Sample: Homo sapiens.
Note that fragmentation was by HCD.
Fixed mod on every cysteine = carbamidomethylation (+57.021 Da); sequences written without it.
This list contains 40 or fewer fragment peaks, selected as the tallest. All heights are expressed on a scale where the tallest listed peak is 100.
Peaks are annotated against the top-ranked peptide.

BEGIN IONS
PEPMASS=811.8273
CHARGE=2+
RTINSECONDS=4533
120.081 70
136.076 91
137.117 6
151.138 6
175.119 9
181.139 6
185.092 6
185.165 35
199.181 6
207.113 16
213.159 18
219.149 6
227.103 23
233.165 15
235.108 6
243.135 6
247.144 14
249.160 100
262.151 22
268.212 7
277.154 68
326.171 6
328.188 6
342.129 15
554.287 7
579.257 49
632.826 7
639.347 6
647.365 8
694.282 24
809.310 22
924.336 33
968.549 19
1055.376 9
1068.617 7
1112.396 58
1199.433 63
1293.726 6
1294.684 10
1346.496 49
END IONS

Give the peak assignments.
a2 = 249.160 | imm Y = 136.076 | imm F = 120.081 | b2 = 277.154 | y11 = 1199.433 | y10 = 1112.396 | y12 = 1346.496 | y5 = 579.257 | y8 = 924.336 | y6 = 694.282 | y7 = 809.310 | y2 = 262.151 | internal FS-28 = 207.113 | y9 = 1055.376 | y1 = 175.119 | internal FS = 235.108

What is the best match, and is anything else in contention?
YLFSGMDDDGMESR - 99%

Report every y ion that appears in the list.
y1, y2, y5, y6, y7, y8, y9, y10, y11 and y12.

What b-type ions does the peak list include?
b2.

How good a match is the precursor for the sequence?
The theoretical value, m/z 811.8267, yields a relative error of +0.7 ppm.

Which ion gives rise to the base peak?
Identity of m/z 249.160: a2 - the first 2 residues (YL), charge 1+, minus CO.